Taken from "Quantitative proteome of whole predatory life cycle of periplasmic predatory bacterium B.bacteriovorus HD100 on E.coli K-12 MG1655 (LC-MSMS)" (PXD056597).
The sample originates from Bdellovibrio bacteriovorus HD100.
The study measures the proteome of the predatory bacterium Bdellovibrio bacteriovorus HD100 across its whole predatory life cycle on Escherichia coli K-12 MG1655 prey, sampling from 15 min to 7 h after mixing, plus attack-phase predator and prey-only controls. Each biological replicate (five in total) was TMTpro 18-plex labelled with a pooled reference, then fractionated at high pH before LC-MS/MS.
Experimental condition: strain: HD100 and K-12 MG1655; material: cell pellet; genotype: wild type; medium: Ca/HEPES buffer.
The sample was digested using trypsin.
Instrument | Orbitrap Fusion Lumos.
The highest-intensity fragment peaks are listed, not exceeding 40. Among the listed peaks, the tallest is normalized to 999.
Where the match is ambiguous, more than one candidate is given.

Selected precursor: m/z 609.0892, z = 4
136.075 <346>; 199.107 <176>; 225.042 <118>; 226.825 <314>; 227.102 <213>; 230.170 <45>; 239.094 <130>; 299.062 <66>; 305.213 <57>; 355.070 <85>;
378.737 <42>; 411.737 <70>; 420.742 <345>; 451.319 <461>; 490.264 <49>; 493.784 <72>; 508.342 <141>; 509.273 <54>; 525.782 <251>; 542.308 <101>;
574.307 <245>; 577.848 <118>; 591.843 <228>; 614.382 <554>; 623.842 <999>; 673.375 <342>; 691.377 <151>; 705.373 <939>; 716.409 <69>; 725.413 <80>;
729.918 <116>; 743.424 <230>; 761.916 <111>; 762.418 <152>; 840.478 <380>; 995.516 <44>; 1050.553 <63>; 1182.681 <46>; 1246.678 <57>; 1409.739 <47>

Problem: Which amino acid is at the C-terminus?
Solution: Lysine, i.e. K.

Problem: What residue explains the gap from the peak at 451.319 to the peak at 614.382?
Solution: gap=163.063; residue=tyrosine (Y); residue mass=163.063

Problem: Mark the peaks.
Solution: y1+ +K[TMTpro] (451.319), y2+ +Y (614.382), y3+ +E (743.424), y4+ +P (840.478), y4++ (420.742), b5++ (490.264), b6+ +A (1050.553), b6++ (525.782), b7++ +P (574.307), b8+ +V (1246.678), b8++ (623.842), b9+ +Y (1409.739), b9++ (705.373), b10++ +L (761.916), y3-H2O+ (725.413), y4-H2O++ (411.737), b8-CH4SO+ (1182.681), PE-CO internal (199.107), PE internal (227.102), immonium Y (136.075), tag ion (305.213), b10++ iso1 (762.418)

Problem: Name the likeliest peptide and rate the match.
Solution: [TMTpro]-M[Oxidation]REEIAPVYLAPEYK[TMTpro] (almost certain)

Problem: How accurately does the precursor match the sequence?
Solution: The deviation from the calculated m/z of 609.0890 is +0.3 ppm.

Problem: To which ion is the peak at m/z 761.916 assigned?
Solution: mz=761.916; ion=b10++; description=the first 10 residues (MREEIAPVYL), charge 2+

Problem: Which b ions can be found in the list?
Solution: b5, b6, b7, b8, b9 and b10.